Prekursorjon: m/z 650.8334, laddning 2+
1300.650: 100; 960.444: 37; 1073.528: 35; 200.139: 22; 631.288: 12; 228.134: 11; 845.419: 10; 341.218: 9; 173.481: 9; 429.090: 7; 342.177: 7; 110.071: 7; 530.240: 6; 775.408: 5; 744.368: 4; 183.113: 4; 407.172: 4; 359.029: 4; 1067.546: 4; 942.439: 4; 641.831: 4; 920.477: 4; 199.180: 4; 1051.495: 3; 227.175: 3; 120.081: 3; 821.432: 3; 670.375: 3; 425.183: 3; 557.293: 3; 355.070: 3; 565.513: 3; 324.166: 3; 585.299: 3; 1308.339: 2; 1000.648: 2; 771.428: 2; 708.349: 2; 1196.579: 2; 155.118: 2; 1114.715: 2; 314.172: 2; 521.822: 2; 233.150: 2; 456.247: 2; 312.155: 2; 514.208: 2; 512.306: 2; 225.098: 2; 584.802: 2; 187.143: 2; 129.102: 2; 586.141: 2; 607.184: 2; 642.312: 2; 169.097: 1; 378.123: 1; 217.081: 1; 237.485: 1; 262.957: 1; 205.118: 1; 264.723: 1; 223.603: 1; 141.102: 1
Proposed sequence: NLIDTITGMHSV
Confidence: confident, 99%
Mods: none | Molecular formula: C55H93N15O19S | Monoisotopic mass: 1299.6493 Da | Precursor mass error: +2.3 ppm | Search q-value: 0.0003
Fragment annotation: prec = 1300.650, y(9) = 960.444, y(10) = 1073.528, a(2) = 200.139, y(6) = 631.288, b(2) = 228.134, y(8) = 845.419, b(3) = 341.218, y(3) = 342.177, Imm-H = 110.071, y(5) = 530.240, y(7) = 744.368, y(9)-18 = 942.439, prec-18^2 = 641.831, int LI-28 = 199.180, int LI = 227.175, b(6) = 670.375, b(5) = 557.293, y(3)-18 = 324.166, b(7) = 771.428, b(4) = 456.247, int HS = 225.098, y(11)-18^2 = 584.802, prec-17^2 = 642.312, int DT = 217.081, y(2) = 205.118

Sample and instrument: This sample is of Homo sapiens origin. Sample details: run type: fraction series; strain: SK-N-MC expressing HLA-A*02:01; material: cells; health: Ewing sarcoma; treatment: untreated; extract: HLA class I peptides (bb7.2 immunoprecipitation); fraction: 3. The peptides were measured without protease digestion. Mass spectrometer used: Orbitrap Fusion.